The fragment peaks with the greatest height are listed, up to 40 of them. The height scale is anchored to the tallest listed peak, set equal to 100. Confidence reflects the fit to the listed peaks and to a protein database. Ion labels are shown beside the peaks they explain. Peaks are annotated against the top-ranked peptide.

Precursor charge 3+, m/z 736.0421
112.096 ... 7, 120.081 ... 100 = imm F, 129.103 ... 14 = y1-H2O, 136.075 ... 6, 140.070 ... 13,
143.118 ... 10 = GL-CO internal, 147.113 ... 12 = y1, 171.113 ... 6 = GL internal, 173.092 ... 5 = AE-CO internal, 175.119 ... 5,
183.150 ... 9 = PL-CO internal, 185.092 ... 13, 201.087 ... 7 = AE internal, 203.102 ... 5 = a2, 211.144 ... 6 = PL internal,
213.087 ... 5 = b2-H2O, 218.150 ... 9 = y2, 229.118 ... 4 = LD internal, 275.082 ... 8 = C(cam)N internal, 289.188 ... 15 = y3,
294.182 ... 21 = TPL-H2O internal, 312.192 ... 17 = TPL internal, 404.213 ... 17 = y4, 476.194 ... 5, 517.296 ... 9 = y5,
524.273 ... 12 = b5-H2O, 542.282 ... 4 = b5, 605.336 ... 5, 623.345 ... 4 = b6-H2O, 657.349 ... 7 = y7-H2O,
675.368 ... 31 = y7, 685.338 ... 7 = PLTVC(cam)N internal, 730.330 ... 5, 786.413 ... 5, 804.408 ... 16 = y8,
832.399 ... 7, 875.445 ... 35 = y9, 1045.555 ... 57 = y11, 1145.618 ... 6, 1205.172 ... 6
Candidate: ETPLTVC(cam)NFVGLAEGTLDAAK (0.99)
Modified residues: carbamidomethylation on C7 | Elemental formula: C96H156N24O33S | Explained intensity: 85% | Cleavages seen: 10 of 20 | Protein match: peptidylprolyl isomerase (TPE_2774, S6A5C3) | Residues: 70-90

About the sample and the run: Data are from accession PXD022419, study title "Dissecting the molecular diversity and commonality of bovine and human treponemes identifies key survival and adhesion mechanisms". Conditions of this sample: organism: Treponema pedis; material: cell pellet. Enzymatic digestion was performed using trypsin. The data come from Q Exactive.